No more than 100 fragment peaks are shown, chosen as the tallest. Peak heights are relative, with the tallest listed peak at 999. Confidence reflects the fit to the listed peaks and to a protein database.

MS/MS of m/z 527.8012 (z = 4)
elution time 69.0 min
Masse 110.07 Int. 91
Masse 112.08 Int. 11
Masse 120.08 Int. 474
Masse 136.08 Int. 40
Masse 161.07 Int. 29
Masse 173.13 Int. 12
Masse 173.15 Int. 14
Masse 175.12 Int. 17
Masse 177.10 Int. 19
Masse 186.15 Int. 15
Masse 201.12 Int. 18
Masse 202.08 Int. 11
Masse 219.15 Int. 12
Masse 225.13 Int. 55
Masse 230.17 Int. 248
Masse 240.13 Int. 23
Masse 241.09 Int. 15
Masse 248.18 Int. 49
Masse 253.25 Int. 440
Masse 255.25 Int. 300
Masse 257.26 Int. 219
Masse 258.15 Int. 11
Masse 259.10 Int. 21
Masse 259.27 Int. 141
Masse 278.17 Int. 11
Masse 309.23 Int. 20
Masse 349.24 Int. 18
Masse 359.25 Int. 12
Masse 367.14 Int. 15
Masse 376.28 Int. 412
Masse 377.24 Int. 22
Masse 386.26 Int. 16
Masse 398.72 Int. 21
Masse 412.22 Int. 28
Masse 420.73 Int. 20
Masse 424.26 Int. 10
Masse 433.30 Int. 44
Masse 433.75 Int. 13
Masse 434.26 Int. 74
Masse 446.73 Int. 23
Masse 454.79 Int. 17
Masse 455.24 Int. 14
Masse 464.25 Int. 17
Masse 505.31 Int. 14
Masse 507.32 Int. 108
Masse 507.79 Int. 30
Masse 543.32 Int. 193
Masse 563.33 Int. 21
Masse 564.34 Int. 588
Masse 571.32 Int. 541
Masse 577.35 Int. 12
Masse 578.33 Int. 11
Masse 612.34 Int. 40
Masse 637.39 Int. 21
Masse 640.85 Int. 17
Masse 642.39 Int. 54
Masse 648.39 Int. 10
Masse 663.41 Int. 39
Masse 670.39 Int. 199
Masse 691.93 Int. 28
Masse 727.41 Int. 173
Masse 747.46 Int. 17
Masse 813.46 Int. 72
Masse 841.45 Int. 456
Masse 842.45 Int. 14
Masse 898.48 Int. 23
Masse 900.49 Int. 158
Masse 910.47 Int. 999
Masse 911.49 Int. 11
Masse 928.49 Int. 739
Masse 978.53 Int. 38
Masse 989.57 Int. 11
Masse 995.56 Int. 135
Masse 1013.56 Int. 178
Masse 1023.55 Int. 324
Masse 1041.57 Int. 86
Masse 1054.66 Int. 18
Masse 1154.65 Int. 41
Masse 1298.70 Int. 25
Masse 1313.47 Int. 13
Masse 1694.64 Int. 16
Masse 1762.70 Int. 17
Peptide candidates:
  (+229.16)-FGHVGNSILSGFVGMK(+229.16), firm
Error: +4.9 ppm
Protein's organism: Pisum sativum
Neutral mass: 2107.176 Da
Order not shown by the fragments: S10-G11
Fragment annotation:
y_1: 376.28
y_2: 507.32
y_3: 564.34
y_4: 663.41
b_1: 377.24
b_2: 434.26
b_3: 571.32
b_4: 670.39
b_5: 727.41
b_6: 841.45
b_7: 928.49
b_8: 1041.57
b_9: 1154.65
b_11: 1298.70
y_1-NH3: 359.25
b_6-H2O++: 412.22
b_7-H2O: 910.47
b_8-H2O: 1023.55
b_10-H2O++: 612.34
b_11-H2O++: 640.85
a_1: 349.24
a_3: 543.32
a_4: 642.39
a_6: 813.46
a_7: 900.49
int. SI-CO: 173.13
int. SI: 201.12
int. NS: 202.08
int. LSG-H2O: 240.13
int. GNS-H2O: 241.09
int. LSG: 258.15
int. GNS: 259.10
imm(H): 110.07
imm(F): 120.08
intact tag: 230.17

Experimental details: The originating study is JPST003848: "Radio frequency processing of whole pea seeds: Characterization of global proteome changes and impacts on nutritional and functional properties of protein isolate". Origin (species): Lathyrus oleraceus subsp. oleraceus. The sample: material: seed protein isolate. The enzyme used for digestion was trypsin. MS/MS acquired on Q Exactive.